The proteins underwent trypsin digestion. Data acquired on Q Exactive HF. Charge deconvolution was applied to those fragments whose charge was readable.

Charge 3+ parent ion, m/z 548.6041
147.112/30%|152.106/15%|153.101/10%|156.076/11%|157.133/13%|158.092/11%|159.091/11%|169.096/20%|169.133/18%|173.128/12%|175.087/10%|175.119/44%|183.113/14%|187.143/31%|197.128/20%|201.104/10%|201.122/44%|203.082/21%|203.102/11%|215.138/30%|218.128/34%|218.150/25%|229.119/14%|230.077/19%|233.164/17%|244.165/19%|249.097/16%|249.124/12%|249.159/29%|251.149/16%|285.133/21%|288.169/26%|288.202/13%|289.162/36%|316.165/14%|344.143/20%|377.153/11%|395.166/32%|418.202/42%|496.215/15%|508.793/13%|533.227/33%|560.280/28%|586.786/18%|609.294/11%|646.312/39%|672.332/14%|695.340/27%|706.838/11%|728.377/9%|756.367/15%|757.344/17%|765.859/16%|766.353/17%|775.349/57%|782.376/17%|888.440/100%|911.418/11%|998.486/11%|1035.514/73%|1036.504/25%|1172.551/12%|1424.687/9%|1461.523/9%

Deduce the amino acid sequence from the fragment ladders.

The precursor has m/z 548.6041 and charge 3+, which gives a neutral mass of 1642.790 Da.

Take water plus a proton (19.018) as the start and read the y series from the C-terminus:
y1 175.119: +156.101 = R
y2 289.162: +114.043 = N
y3 418.202: +129.040 = E
y4 533.227: +115.025 = D
y5 646.312: +113.085 = L/I
y6 775.349: +129.037 = E
y7 888.440: +113.091 = L/I
y8 1035.514: +147.074 = F
MH+ - last y ion: 608.28 = a gap (residues unknown)

b ladder (N-terminus first), start = proton (1.007):
b2 215.138: +214.131 = a gap that fits L/I + T (order open)
b? 609.294: +394.156 = a gap (residues unknown)
b? 756.367: +147.073 = F
b? 998.486: +242.119 = a gap that fits E + L/I, or K + N, or N + Q (order open)

What the steps support is (214.131 Da)(394.156 Da)FLELDENR; they leave the rest open. Read L as L or I.

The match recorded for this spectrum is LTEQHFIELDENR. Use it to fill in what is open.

214.131 = LT (calculated 214.132)
394.156 = EQH (calculated 394.160)
Peptide mass: 1642.795 Da (calculated).

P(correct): 99%
Peak labels: 158.092 -> y1-NH3 | 175.119 -> y1 | 187.143 -> a2 | 197.128 -> b2-H2O | 201.122 -> int. LD-CO | 215.138 -> b2 | 229.119 -> int. LD | 285.133 -> int. HF | 289.162 -> y2 | 377.153 -> int. EQH-H2O | 395.166 -> int. EQH | 418.202 -> y3 | 496.215 -> int. TEQH | 533.227 -> y4 | 586.786 -> y9^2 | 609.294 -> b5 | 646.312 -> y5 | 756.367 -> b6 | 757.344 -> y6-H2O | 765.859 -> y12^2 | 775.349 -> y6 | 888.440 -> y7 | 998.486 -> b8 | 1035.514 -> y8 | 1172.551 -> y9